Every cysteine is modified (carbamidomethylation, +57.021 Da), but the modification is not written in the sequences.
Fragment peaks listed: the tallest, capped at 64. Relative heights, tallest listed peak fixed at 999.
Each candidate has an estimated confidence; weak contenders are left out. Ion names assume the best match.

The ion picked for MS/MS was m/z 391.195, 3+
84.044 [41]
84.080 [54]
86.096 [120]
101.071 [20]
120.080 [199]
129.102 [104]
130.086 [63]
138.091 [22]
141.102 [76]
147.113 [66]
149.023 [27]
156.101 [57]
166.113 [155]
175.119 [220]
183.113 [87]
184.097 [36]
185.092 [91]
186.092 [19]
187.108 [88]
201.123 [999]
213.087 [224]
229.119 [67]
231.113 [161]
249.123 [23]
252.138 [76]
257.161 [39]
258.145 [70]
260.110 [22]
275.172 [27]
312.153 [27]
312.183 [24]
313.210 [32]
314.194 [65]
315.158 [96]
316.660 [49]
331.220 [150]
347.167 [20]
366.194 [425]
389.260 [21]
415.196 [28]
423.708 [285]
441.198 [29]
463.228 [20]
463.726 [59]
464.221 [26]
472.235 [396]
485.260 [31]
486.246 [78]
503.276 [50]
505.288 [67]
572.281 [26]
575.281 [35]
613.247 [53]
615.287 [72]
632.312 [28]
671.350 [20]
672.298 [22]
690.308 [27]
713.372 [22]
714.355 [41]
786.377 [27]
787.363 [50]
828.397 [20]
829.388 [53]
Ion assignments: 201.123 a2 | 366.194 y6²⁺ | 472.235 y8²⁺ | 423.708 y7²⁺ | 213.087 internal PD | 175.119 y1 | 166.113 y2²⁺ | 331.220 y2 | 86.096 immonium L/I | 315.158 y8³⁺ | 185.092 internal PD-CO | 486.246 y4-NH3 | 252.138 y4²⁺ | 615.287 y5-NH3 | 229.119 b2 | 314.194 y2-NH3 | 463.726 y8-NH3²⁺ | 829.388 y7-NH3 | 613.247 internal PDVEGD | 316.660 y5²⁺ | 84.044 immonium E-H2O | 714.355 y6-NH3 | 313.210 y2-H2O | 485.260 y4-H2O | 441.198 b4 | 415.196 y7-NH3²⁺ | 632.312 y5 | 312.153 internal PDV | 713.372 y6-H2O | 828.397 y7-H2O | 463.228 y8-H2O²⁺
Proposed peptide: DLPDVEGDRR
P(correct): 0.99
Modified residues: none | Calculated monoisotopic mass: 1170.5629 Da | Share of listed intensity explained: 71% | Bond coverage: 7 of 9 | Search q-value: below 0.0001 | Protein match: Homogentisate phytyltransferase 2 (KIW84_062457, A0A9D4W552) | Protein positions: 285-294 | Species: Pisum sativum | Residues whose order the peaks leave open: D1-L2, G7-D8

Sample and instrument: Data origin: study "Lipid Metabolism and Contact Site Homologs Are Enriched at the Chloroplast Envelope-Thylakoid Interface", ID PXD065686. Sample source (organism): Lathyrus oleraceus. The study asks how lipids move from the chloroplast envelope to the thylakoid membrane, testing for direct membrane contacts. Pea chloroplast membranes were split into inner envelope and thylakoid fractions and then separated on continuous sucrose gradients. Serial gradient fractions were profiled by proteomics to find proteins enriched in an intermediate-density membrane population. Recorded for this sample: material: chloroplast membrane fraction; extract: sucrose gradient membrane fraction, in-gel tryptic digest. The digesting enzyme was trypsin. Mass spectrometer: Orbitrap Eclipse.